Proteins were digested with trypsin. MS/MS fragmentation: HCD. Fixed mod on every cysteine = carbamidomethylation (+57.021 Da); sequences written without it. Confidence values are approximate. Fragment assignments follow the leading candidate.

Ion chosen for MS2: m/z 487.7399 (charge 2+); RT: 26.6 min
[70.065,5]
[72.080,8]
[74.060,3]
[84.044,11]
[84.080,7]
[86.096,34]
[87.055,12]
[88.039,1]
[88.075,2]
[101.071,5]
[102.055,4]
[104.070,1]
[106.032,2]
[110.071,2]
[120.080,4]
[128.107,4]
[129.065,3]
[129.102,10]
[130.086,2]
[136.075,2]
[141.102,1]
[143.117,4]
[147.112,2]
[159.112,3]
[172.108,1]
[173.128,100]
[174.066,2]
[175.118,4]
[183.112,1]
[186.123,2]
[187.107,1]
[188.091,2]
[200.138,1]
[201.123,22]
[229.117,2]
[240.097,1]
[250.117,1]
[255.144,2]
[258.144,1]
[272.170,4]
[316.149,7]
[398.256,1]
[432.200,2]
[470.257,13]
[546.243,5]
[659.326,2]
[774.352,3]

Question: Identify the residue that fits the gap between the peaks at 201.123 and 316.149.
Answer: The spacing of 115.026 matches aspartate (D), whose residue mass is 115.027.

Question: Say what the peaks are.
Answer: {"175.118": "y1", "272.170": "y2", "432.200": "y3", "546.243": "y4", "659.326": "y5", "774.352": "y6", "201.123": "b2", "316.149": "b3", "255.144": "y2-NH3", "183.112": "b2-H2O", "173.128": "a2", "229.117": "internal-LD", "70.065": "imm P", "86.096": "imm L/I", "87.055": "imm N", "88.039": "imm D"}

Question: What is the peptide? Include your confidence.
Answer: SLDINCPR [0.99]

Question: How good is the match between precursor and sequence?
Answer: Theory gives m/z 487.7398; the error is then +0.1 ppm.

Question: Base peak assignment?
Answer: That's a2 at m/z 173.128, in other words the first 2 residues (SL), charge 1+, minus CO.